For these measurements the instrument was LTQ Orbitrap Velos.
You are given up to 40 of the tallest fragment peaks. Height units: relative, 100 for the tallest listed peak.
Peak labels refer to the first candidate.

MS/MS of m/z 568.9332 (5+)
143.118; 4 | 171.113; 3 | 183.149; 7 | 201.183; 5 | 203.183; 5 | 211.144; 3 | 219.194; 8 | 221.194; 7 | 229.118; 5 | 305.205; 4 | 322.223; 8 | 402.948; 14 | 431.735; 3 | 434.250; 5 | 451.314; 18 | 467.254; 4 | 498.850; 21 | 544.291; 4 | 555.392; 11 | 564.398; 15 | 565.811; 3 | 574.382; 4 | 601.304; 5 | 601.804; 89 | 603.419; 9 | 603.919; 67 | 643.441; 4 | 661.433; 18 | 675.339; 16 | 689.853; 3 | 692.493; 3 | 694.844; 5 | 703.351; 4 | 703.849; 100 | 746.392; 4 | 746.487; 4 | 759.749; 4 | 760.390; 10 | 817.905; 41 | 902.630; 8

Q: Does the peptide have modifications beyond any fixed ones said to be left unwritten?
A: Yes, the following: an iTRAQ 8-plex tag on the N-terminus, an iTRAQ 8-plex tag on K16 and an iTRAQ 8-plex tag on K18.

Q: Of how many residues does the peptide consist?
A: Its length is 18 residues.

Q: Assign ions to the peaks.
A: 451.314 = y1, 564.398 = y2, 498.850 = y3++, 555.392 = y4++, 603.919 = y5++, 402.948 = y5+++, 661.433 = y6++, 746.487 = y8++, 434.250 = b1, 431.735 = b5++, 467.254 = b6++, 544.291 = b8++, 601.804 = b9++, 675.339 = b10++, 703.849 = b11++, 760.390 = b12++, 817.905 = b13++, 759.749 = b16+++, 694.844 = b11-H2O++, 143.118 = int GL-CO, 171.113 = int GL, 183.149 = int PL-CO, 211.144 = int PL, 229.118 = int LD, 643.441 = int PLK(+304.21)

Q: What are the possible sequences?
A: (+304.21)-ESGQRAPGDFGLDPLK(+304.21)IK(+304.21)
Est. probability: 0.99
Also possible: none in contention

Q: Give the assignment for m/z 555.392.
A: m/z 555.392 is y4++: the last 4 residues (LKIK), charge 2+.